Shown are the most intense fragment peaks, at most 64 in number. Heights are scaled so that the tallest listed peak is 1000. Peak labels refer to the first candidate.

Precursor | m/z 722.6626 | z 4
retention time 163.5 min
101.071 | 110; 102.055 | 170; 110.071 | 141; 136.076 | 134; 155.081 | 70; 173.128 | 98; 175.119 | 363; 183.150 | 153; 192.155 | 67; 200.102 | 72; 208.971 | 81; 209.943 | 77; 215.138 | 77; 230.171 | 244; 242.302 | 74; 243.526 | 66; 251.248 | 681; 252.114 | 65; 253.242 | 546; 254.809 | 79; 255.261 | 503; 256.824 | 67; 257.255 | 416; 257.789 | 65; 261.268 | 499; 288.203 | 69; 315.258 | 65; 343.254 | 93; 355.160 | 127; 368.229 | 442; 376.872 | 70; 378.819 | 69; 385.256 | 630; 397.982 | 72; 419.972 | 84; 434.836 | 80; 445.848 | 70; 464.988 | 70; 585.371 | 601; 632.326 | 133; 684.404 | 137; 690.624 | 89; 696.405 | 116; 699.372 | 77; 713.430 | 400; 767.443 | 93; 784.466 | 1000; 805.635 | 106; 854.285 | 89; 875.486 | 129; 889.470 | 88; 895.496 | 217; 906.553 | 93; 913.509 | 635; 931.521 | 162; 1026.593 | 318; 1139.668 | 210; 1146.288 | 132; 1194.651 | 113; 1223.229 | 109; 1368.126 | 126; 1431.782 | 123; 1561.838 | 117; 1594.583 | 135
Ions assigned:
175.119 → y1+ +R
288.203 → y2+ +L
385.256 → y3+ +P
585.371 → y5+ +SI
713.430 → y6+ +Q
784.466 → y7+ +A
913.509 → y8+ +E
1026.593 → y9+ +L
1139.668 → y10+ +L
1431.782 → y12+ +YE
343.254 → b1+ +[TMT6plex]-L
931.521 → b11++
368.229 → y3-NH3+
696.405 → y6-NH3+
767.443 → y7-NH3+
895.496 → y8-H2O+
315.258 → a1+
200.102 → internal AQ
101.071 → immonium Q
102.055 → immonium E
136.076 → immonium Y
230.171 → intact tag
Call: [TMT6plex]-LNEVK[TMT6plex]REEYELLEAQSIPLR
Posterior probability: 0.99
Not ruled out: none found
Calculated monoisotopic mass: 2886.6221 Da
Precursor mass error: -0.3 ppm
Matched intensity: 50%
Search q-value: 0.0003
Protein: Adenylate kinase (MGAL_10B025828, A0A8B6CT20)
Location: 651-670
Observed mass: 2886.621 Da
Order not fixed by the main ion series: N2-E8, Y9-E10, S16-I17

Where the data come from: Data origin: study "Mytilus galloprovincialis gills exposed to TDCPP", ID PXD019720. Sample species: Mytilus galloprovincialis. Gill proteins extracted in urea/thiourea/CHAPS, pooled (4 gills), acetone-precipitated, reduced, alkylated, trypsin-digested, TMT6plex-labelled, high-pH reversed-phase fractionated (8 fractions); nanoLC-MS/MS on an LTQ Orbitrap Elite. Recorded for this sample: run type: fraction series; material: gills; mixed conditions: control, solvent control (acetone) and TDCPP 10 µg/L at 7 and 28 days; extract: high pH reversed-phase peptide fraction; fraction: fraction 4. Cleavage enzyme: trypsin. Analysis was carried out on LTQ Orbitrap Elite.